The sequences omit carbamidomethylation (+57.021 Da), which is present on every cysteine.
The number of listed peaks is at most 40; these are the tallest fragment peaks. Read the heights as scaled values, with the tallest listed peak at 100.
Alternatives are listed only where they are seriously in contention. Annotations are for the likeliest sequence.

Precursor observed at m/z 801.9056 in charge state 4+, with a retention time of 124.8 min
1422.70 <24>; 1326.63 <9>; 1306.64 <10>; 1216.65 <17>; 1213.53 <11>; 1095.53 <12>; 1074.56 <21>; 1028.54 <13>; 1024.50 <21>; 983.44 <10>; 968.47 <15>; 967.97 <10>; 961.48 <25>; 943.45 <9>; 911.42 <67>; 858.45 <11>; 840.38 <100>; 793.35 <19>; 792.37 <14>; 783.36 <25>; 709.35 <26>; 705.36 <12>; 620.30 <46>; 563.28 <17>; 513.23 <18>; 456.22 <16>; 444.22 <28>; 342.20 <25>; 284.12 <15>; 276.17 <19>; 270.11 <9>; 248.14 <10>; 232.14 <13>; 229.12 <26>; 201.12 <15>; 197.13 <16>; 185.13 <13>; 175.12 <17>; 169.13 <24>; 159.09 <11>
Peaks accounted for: [(175.12, "y1 +R"), (276.17, "y2 +T"), (563.28, "y5 +SAE"), (620.30, "y6 +G"), (783.36, "y7 +Y"), (840.38, "y8 +G"), (911.42, "y9 +A"), (1024.50, "y10 +L"), (1095.53, "y11 +A"), (1422.70, "y14 +PVM"), (967.97, "y20^2+"), (705.36, "b8"), (961.48, "b11 +GQA"), (1074.56, "b12 +L"), (943.45, "b11-H2O"), (169.13, "internal PV-CO"), (185.13, "internal AI"), (197.13, "internal PV"), (284.12, "internal PGE"), (513.23, "internal PGETGA"), (968.47, "y20^2+ 13C")]
Sequence: ASGFTGAIGQALPVPGETGAPVMALAGYGSAETR
Estimated confidence: fairly high
Calculated monoisotopic mass: 3203.5921 Da
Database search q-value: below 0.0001
Neutral mass: 3203.593 Da

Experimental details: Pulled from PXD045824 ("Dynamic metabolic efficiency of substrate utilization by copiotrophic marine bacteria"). Species listed for the study: Alteromonas macleodii and Ruegeria pomeroyi DSS-3. Experimental condition: strain: DSS-3; material: cells; medium: acetate. Proteins were subjected to digestion with trypsin. Run on Orbitrap Fusion.